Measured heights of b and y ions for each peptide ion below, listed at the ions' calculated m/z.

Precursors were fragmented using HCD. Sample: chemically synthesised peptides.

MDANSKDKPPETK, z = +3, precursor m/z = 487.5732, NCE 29
147.113/6 [y1]
247.075/13 [b2]
248.160/17 [y2]
286.158/11 [y5 2+]
318.112/1 [b3]
350.205/1 [y6 2+]
377.203/1 [y3]
445.705/1 [b8 2+]
474.256/8 [y4]
494.232/1 [b9 2+]
515.282/7 [y9 2+]
571.309/26 [y5]
572.304/17 [y10 2+]
607.280/6 [b11 2+]
607.822/41 [y11 2+]
665.336/100 [y12 2+]
699.404/4 [y6]
762.309/2 [b7]
814.430/6 [y7]
890.404/3 [b8]
942.525/1 [y8]
1029.557/1 [y9]

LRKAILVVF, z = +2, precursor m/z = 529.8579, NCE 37
166.086/46 [y1]
265.155/33 [y2]
270.192/3 [b2]
291.708/4 [b5 2+]
348.250/14 [b6 2+]
397.784/20 [b7 2+]
398.287/8 [b3]
447.318/2 [b8 2+]
469.325/10 [b4]
582.409/34 [b5]
695.493/66 [b6]
794.561/100 [b7]
893.629/10 [b8]

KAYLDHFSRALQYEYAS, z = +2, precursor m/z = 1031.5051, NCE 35
177.087/13 [y2]
200.139/14 [b2]
363.203/31 [b3]
476.287/20 [b4]
559.791/20 [b9 2+]
591.314/52 [b5]
651.851/37 [b11 2+]
715.881/67 [b12 2+]
728.373/17 [b6]
797.412/33 [b13 2+]
861.934/100 [b14 2+]
943.465/32 [b15 2+]
1187.569/28 [y10]
1334.638/23 [y11]
1471.696/21 [y12]

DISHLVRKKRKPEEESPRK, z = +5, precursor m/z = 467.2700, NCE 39
147.113/18 [y1]
200.637/8 [y3 2+]
229.118/12 [b2]
244.153/11 [y4 2+]
303.214/6 [y2]
400.267/42 [y3]
454.621/3 [b11 3+]
486.243/7 [y8 2+]
487.299/30 [y4]
556.660/3 [y13 3+]
573.000/6 [b14 3+]
589.683/19 [y14 3+]
616.341/24 [y5]
627.378/100 [y15 3+]
673.064/13 [y16 3+]
692.389/12 [y11 2+]
702.075/6 [y17 3+]
745.384/11 [y6]
756.436/6 [y12 2+]
874.427/5 [y7]
971.479/7 [y8]

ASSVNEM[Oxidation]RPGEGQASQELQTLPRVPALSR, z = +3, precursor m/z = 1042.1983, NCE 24
175.119/35 [y1]
543.325/18 [y5]
588.262/10 [b6]
642.393/9 [y6]
675.914/42 [y12 2+]
847.981/9 [y15 2+]
891.399/18 [b8]
895.547/8 [y8]
944.429/10 [b18 2+]
976.040/100 [y18 2+]
1117.598/41 [y21 2+]
1174.516/20 [b11]
1291.635/9 [b24 2+]
1475.738/11 [b28 2+]
1774.766/11 [b17]

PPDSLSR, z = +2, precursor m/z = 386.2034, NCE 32
175.119/35 [y1]
262.151/1 [y2]
337.677/7 [y6 2+]
375.235/10 [y3]
462.267/7 [y4]
577.294/6 [y5]
674.347/100 [y6]

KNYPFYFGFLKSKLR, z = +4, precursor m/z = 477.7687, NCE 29
136.074/81 [imm(Y)]
175.119/7 [y1]
211.147/1 [y5 3+]
243.145/1 [b2]
252.134/1 [b4 2+]
252.169/1 [y4 2+]
288.203/2 [y2]
297.864/1 [y7 3+]
316.216/4 [y5 2+]
316.871/1 [y8 3+]
325.668/1 [b5 2+]
365.894/13 [y9 3+]
372.758/10 [y6 2+]
406.208/17 [b3]
416.298/2 [y3]
420.248/4 [y10 3+]
446.292/14 [y7 2+]
474.803/96 [y8 2+]
501.622/3 [y12 3+]
503.261/24 [b4]
503.330/15 [y4]
509.245/1 [b8 2+]
548.337/100 [y9 2+]
555.977/1 [y13 3+]
629.869/48 [y10 2+]
631.425/13 [y5]
650.330/35 [b5]
703.403/5 [y11 2+]
744.509/6 [y6]
751.930/1 [y12 2+]
813.393/10 [b6]
891.577/1 [y7]
948.599/4 [y8]
1095.667/1 [y9]

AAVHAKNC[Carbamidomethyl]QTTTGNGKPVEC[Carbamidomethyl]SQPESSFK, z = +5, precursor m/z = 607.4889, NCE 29
143.081/1 [b2]
147.113/3 [y1]
242.150/1 [b3]
294.181/2 [y2]
347.674/30 [y6 2+]
379.209/3 [b4]
381.213/2 [y3]
450.246/2 [b5]
468.245/10 [y4]
490.740/2 [b9 2+]
541.264/7 [b10 2+]
565.267/3 [y15 3+]
584.274/1 [y16 3+]
591.788/6 [b11 2+]
597.288/9 [y5]
612.644/12 [b18 3+]
642.312/4 [b12 2+]
655.658/23 [b19 3+]
670.822/3 [b13 2+]
694.341/100 [y6]
709.002/12 [b20 3+]
727.844/4 [b14 2+]
738.013/9 [b21 3+]
756.355/5 [b15 2+]
780.699/2 [b22 3+]
781.351/2 [y21 3+]
820.402/5 [b16 2+]
822.399/2 [y7]
875.907/3 [y16 2+]
918.463/2 [b18 2+]